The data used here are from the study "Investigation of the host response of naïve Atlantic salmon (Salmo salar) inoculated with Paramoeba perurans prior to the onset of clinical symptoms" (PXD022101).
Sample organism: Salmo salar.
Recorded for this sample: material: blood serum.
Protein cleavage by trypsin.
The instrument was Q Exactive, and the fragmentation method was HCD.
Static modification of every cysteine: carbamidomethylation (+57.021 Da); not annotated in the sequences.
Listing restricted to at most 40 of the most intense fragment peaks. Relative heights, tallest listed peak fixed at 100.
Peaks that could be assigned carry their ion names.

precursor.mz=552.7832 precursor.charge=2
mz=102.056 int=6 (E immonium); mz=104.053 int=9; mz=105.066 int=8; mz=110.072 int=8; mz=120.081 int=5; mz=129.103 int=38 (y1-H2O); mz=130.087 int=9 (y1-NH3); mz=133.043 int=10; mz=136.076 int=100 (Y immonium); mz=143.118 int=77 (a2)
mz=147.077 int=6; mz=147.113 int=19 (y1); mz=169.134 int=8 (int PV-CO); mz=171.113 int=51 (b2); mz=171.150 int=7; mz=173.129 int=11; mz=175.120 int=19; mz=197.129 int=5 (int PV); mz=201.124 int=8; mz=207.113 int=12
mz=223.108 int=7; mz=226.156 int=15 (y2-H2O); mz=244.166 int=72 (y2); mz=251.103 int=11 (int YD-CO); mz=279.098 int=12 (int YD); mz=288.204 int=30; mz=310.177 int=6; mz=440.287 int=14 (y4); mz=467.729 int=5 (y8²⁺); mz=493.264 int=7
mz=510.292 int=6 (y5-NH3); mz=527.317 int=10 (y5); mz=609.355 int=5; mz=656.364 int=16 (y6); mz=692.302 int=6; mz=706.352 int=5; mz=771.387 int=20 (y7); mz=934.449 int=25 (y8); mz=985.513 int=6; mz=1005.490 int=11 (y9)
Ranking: {"VAYDESPVPK": "99%"}
Modified residues: none
Calculated mass: 1103.5499 Da
Cleavages seen: 8 of 9
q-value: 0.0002
Species: Salmo salar
Precursor neutral mass: 1103.552 Da